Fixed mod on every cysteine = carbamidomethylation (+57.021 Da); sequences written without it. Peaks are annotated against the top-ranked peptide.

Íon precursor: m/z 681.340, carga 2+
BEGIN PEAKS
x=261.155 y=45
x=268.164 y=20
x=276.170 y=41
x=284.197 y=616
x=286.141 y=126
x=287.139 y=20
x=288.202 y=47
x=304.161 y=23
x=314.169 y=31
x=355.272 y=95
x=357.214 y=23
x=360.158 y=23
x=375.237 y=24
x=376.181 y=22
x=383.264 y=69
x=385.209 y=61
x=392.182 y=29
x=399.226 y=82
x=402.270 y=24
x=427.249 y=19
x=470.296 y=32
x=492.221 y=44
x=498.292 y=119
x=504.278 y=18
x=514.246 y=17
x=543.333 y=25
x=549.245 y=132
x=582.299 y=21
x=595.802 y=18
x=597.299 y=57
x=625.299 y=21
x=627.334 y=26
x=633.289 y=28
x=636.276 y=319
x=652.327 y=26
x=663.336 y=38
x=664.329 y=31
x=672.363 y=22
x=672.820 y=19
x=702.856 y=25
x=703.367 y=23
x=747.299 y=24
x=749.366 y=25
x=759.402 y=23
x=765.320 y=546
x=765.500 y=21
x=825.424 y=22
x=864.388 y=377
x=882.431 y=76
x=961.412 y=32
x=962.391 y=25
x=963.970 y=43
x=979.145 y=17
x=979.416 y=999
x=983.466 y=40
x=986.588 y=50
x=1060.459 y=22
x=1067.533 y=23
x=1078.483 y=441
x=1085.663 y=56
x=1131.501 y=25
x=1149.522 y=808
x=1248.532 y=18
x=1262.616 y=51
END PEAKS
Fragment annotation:
* 304.161 = y2+
* 492.221 = y4+
* 549.245 = y5+
* 636.276 = y6+
* 765.320 = y7+
* 864.388 = y8+
* 979.416 = y9+
* 1078.483 = y10+
* 1149.522 = y11+
* 284.197 = b3+
* 383.264 = b4+
* 498.292 = b5+
* 961.412 = y9-H2O+
* 962.391 = y9-NH3+
* 1131.501 = y11-H2O+
* 355.272 = a4+
* 470.296 = a5+
* 672.820 = p-NH3++
* 286.141 = int. AVD
* 314.169 = int. VDV
* 385.209 = int. AVDV
* 399.226 = int. LAVD
Ranked matches:
  VLAVDVESGGMER: almost certain
Modified residues: none
Theoretical neutral mass: 1360.6657 Da
Intensity explained: 80%
Bond coverage: 9 of 12
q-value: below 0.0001
Protein match: histidine kinase (MXAN_5715, Q1D0H0)
Protein positions: 26-38
Species: Myxococcus xanthus
Neutral mass: 1360.665 Da

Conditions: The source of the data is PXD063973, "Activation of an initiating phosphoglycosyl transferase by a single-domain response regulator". Species of origin: Myxococcus xanthus DK 1622. Recorded for this sample: strain: DK1622 background; material: cells. Proteins were cut into peptides with trypsin. Instrument used: Orbitrap Exploris 480. Fragmentation used: HCD.